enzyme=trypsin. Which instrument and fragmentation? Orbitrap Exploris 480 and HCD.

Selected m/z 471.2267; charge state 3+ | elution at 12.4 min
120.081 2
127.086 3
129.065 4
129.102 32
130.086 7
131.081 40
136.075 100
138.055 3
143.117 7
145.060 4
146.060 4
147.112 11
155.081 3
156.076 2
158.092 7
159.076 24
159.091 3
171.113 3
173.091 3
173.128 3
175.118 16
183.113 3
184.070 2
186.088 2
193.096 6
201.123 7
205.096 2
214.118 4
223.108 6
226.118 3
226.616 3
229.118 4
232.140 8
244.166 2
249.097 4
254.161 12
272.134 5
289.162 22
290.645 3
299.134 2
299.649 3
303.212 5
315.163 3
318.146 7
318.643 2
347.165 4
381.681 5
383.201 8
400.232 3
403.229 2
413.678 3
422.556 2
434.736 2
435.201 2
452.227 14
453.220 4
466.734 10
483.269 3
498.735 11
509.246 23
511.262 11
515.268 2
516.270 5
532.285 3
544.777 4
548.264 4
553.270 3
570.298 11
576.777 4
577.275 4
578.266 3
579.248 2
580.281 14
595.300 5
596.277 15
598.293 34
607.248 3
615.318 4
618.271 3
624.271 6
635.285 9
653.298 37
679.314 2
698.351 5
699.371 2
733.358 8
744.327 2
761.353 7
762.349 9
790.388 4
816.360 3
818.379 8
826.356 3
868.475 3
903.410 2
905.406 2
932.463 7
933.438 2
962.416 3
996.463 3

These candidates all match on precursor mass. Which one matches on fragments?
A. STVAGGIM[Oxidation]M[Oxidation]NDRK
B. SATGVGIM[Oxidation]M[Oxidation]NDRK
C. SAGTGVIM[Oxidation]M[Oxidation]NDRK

Option B: SATGVGIM[Oxidation]M[Oxidation]NDRK. A count of matched b and y ions gives 9 for A, 12 for B and 9 for C.

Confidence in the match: 0.99
Fragment ions:
a2: 131.081
y1-18: 129.102
b2: 159.076
y8^2: 498.735
y1: 147.112
y8-64^2: 466.734
y6-64: 762.349
b8: 733.358
y1-17: 130.086
y8-64: 932.463
b12-18^2: 624.271
y2: 303.212
y6-64^2: 381.681
y9-64^2: 516.270
y10^2 iso1: 577.275
y10^2: 576.777
y10-64^2: 544.777
y5-64: 615.318
y9^2: 548.264
y6: 826.356
y6^2: 413.678
y4: 532.285
y8: 996.463
y3-18: 400.232
b4-18: 299.134
y5: 679.314